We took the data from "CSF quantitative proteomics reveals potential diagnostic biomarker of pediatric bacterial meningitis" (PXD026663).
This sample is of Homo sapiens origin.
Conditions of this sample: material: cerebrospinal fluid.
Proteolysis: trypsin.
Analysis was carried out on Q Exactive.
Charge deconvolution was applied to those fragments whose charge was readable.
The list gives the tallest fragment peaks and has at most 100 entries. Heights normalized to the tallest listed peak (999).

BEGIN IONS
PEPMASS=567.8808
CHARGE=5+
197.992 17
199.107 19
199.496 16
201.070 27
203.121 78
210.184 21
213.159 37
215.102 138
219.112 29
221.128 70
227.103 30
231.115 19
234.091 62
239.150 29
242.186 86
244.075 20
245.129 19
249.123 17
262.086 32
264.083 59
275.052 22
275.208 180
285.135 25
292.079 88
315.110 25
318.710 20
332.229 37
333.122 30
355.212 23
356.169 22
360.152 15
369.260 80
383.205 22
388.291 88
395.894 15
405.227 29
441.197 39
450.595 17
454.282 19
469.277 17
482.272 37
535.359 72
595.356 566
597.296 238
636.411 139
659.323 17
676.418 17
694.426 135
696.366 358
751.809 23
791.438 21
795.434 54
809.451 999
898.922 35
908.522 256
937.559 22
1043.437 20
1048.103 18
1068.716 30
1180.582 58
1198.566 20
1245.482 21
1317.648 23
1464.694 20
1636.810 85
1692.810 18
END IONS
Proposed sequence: LVRPEVDVMC[Carbamidomethyl]TAFHDNEE[Carbamidomethyl]TFLKK
How sure: very low, 25%
Other candidates: LVRPEVDVMC[Carbamidomethyl]TAFHDNE[Carbamidomethyl]ETFLKK (very low, 25%); LVRPEVDVMC[Carbamidomethyl]TAFHD[Carbamidomethyl]NEETFLKK (very low, 20%)
Measured neutral mass: 2834.368 Da
Peak identities for the leading candidate: b7+ 809.451, b5+ 595.356, b8+ 908.522, y2+ 275.208, y5+ 636.411, internal VD 215.102, b6+ 694.426, y3+ 388.291, internal MC[Carbamidomethyl] 292.079, internal LK 242.186, y13+ 1636.810, b3+ 369.260, internal VM-CO 203.121, y4+ 535.359, internal TF-CO 221.128, internal C[Carbamidomethyl]T-CO 234.091, internal MC[Carbamidomethyl]-CO 264.083, y9+ 1180.582, internal PEVD 441.197, b2+ 213.159, internal VRPE 482.272, y14++ 898.922, internal C[Carbamidomethyl]T 262.086, internal PE 227.103, internal C[Carbamidomethyl]TA 333.122, internal AF 219.112, b7++ 405.227, internal C[Carbamidomethyl]TA-H2O 315.110, internal FH 285.135, y10+ 1317.648, internal RPE 383.205, internal AFH 356.169, b7-H2O+ 791.438, y5++ 318.710, y11+ 1464.694, internal C[Carbamidomethyl]T-H2O 244.075, internal PE-CO 199.107, internal VM 231.115, y10++ 659.323, internal TF 249.123, b6-H2O+ 676.418